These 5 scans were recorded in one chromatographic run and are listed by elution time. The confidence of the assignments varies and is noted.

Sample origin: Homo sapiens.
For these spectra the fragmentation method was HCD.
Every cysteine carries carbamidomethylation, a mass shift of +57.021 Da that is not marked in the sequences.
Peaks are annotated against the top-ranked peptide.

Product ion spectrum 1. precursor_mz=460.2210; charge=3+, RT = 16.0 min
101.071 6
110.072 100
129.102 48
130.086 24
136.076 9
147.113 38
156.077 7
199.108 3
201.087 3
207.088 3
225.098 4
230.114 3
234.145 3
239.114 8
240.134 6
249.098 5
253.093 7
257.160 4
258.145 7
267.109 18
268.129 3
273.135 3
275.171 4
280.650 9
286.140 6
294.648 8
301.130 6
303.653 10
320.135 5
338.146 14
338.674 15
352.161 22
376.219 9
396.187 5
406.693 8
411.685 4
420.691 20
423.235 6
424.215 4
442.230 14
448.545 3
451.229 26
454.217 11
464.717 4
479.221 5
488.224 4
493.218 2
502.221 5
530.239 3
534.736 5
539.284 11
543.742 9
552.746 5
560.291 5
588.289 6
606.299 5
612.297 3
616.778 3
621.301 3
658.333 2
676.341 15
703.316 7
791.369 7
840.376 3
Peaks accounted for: 101.071 imm(Q), 110.072 imm(H), 129.102 y1-H2O, 130.086 y1-NH3, 136.076 imm(Y), 147.113 y1, 201.087 internal EA, 225.098 internal HN[Deamidated]-CO, 230.114 internal TQ, 239.114 a2, 249.098 b2-H2O, 253.093 internal HN[Deamidated], 257.160 y2-H2O, 258.145 y2-NH3, 267.109 b2, 273.135 internal HY-CO, 275.171 y2, 294.648 b5^2, 301.130 internal HY, 320.135 b3-H2O, 338.146 b3, 338.674 y5^2, 352.161 b6^2, 376.219 y3, 396.187 y6^2, 411.685 b7-H2O^2, 420.691 b7^2, 423.235 a4, 451.229 b4, 454.217 precursor-H2O^3, 464.717 y7^2, 493.218 b8-H2O^2, 502.221 b8^2, 530.239 internal HYTQ, 539.284 y4, 543.742 b9-H2O^2, 552.746 b9^2, 560.291 a5, 588.289 b5, 612.297 y10-H2O^2, 616.778 b10^2, 621.301 y10^2, 658.333 y5-H2O, 676.341 y5, 703.316 b6, 791.369 y6, 840.376 b7
Peptide candidates: {"HEALHN[Deamidated]HYTQK": "confident"}

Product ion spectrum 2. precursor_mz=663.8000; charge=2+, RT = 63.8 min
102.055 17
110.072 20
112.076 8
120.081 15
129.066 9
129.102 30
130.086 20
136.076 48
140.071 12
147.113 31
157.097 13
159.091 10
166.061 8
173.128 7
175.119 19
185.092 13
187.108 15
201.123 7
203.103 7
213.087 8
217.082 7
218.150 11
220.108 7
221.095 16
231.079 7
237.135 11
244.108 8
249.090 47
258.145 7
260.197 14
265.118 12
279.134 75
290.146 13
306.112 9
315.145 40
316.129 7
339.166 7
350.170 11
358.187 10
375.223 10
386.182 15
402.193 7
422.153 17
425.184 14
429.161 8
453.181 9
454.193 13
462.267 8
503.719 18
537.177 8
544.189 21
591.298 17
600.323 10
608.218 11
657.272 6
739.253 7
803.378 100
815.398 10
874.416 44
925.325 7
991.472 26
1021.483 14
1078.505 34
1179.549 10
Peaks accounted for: 120.081 imm(F), 129.102 y1-H2O, 130.086 y1-NH3, 147.113 y1, 185.092 b2-CH4SO, 221.095 a2, 231.079 b2-H2O, 249.090 b2, 260.197 y2, 306.112 b3, 375.223 y3, 402.193 y7^2, 425.184 a4, 429.161 internal PDTD, 453.181 b4, 544.189 internal PDTDD, 591.298 y5, 657.272 internal PDTDDL, 803.378 y7, 874.416 y8, 1021.483 y9, 1078.505 y10, 1179.549 y11
Peptide candidates: {"M[Oxidation]TGFAPDTDDLK": "confident"}

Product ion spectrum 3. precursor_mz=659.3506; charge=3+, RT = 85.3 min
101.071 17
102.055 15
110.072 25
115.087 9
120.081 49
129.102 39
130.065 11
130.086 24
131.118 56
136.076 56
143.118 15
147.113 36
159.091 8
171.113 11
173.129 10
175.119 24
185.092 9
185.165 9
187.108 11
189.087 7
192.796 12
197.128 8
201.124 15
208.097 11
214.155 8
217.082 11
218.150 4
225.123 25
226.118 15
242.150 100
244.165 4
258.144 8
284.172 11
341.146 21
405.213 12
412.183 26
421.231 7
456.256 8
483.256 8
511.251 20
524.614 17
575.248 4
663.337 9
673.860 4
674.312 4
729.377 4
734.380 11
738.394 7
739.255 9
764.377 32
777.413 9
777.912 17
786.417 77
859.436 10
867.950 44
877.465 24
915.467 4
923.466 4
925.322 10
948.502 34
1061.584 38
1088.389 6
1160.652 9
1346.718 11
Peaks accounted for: 101.071 imm(Q), 110.072 imm(H), 129.102 y1-H2O, 130.086 y1-NH3, 136.076 imm(Y), 143.118 internal AV-CO, 147.113 y1, 171.113 internal AV, 214.155 a2, 225.123 b2-NH3, 226.118 internal PQ, 242.150 b2, 284.172 y2, 341.146 internal PQD, 405.213 b3, 412.183 internal PQDA, 421.231 y3, 511.251 internal PQDAV, 524.614 y14^3, 663.337 y5, 673.860 y12^2, 729.377 y13-NH3^2, 764.377 y6, 777.413 y14-H2O^2, 777.912 y14-NH3^2, 786.417 y14^2, 859.436 y15-NH3^2, 867.950 y15^2, 877.465 y7, 923.466 y16-NH3^2, 948.502 y8, 1061.584 y9, 1160.652 y10, 1346.718 y12
Peptide candidates: {"LQYPQDAVLALTQNHHK": "confident"}

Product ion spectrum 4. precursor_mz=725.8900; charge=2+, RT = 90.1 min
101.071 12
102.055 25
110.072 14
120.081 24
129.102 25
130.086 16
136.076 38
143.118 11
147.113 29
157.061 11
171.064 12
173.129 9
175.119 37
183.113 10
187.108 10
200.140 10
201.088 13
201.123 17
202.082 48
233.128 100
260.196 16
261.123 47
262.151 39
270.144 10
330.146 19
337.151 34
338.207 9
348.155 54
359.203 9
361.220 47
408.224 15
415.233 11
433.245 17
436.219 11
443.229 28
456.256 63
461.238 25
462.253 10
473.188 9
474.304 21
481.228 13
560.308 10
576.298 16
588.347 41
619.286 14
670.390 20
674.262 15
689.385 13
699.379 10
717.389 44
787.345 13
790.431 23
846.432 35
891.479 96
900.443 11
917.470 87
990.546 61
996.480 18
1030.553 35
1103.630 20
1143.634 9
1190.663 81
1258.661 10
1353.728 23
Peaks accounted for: 129.102 y1-H2O, 130.086 y1-NH3, 136.076 imm(Y), 147.113 y1, 173.129 internal SL-CO, 183.113 internal SL-H2O, 201.123 internal SL, 202.082 internal NS, 233.128 a2, 260.196 y2, 261.123 b2, 330.146 b3-H2O, 348.155 b3, 433.245 a4, 443.229 b4-H2O, 461.238 b4, 462.253 y4, 560.308 b5, 576.298 y5, 689.385 y6, 790.431 y7, 891.479 y8, 990.546 y9, 1103.630 y10, 1190.663 y11, 1353.728 y12
Peptide candidates: {"PYSLVTTLNSDLK": "confident"}

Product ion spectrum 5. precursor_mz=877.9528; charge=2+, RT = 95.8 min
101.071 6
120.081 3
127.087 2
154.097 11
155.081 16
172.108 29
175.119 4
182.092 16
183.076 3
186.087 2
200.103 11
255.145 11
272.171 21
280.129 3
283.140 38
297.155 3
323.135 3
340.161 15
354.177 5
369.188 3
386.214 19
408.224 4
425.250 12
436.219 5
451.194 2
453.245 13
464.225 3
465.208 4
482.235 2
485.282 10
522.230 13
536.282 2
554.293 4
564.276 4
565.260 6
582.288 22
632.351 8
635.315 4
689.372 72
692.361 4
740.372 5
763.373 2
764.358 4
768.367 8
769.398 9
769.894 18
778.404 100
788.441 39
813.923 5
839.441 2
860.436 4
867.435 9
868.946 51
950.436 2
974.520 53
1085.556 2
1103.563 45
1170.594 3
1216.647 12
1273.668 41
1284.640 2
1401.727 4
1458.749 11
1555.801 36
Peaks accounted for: 101.071 a1, 172.108 a2, 182.092 b2-H2O, 183.076 b2-NH3, 200.103 b2, 280.129 b3-NH3, 297.155 b3, 354.177 b4, 692.361 y12-H2O^2, 769.398 y14-H2O^2, 769.894 y14-NH3^2, 778.404 y14^2, 813.923 y15^2, 868.946 precursor-H2O^2, 1401.727 y12, 1458.749 y13, 1555.801 y14
Peptide candidates: {"QAPGKGLEWVANIKQ[Deamidated]D": "likely", "QAPGKGLEWVAN[Deamidated]IKQD": "unlikely"}
The doubt is over which residue is modified.